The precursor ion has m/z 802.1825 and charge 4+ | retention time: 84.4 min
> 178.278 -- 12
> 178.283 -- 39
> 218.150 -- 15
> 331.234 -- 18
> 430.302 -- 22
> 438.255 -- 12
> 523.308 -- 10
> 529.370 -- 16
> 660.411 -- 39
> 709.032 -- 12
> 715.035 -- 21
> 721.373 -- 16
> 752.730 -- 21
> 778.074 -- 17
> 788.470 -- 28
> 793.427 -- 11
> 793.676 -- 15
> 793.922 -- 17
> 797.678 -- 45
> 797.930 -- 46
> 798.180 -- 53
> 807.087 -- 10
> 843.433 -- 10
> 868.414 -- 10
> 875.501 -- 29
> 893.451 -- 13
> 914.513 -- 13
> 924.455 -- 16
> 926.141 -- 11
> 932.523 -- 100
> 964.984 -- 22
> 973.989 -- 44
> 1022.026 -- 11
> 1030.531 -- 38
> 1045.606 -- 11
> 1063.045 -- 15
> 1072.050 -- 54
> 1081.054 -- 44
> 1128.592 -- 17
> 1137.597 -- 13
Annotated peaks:
218.150	y2 +AK
331.234	y3 +L
430.302	y4 +V
529.370	y5 +V
660.411	y6 +M
788.470	y7 +Q
875.501	y8 +S
438.255	y8 2+
932.523	y9 +G
1045.606	y10 +L
523.308	y10 2+
793.427	y22 3+
924.455	b17 2+
973.989	b18 2+ +V
1030.531	b19 2+ +L
1081.054	b20 2+ +T
1137.597	b21 2+ +L
926.141	b26 3+
914.513	y9-H2O
964.984	b18-H2O 2+
1022.026	b19-NH3 2+
1072.050	b20-H2O 2+
1128.592	b21-H2O 2+
797.678	prec-H2O 4+
797.930	prec-NH3 4+
798.180	prec-NH3 4+ iso1
Match: EAIDTLKGEGPEDLHELVLTLGSQMVVLAK 0.90
Monoisotopic mass: 3204.6952 Da
Mass error: +1.8 ppm
Backbone bonds with an ion: 13 of 29
Protein: Pyrimidine-nucleoside phosphorylase (pdp, P39142)
Taxon: Bacillus subtilis
Order not shown by the fragments: E1-G8, E9-L17, A29-K30

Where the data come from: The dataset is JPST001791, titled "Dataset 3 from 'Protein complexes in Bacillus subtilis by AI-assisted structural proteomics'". Sample species: Bacillus subtilis subsp. subtilis str. 168. Experimental condition: strain: 168; material: cells, soluble proteome; treatment: in-cell crosslinking with DSSO; extract: crosslinked peptides enriched by cation exchange and size exclusion chromatography. Enzyme: trypsin. Instrument: Orbitrap Fusion Lumos.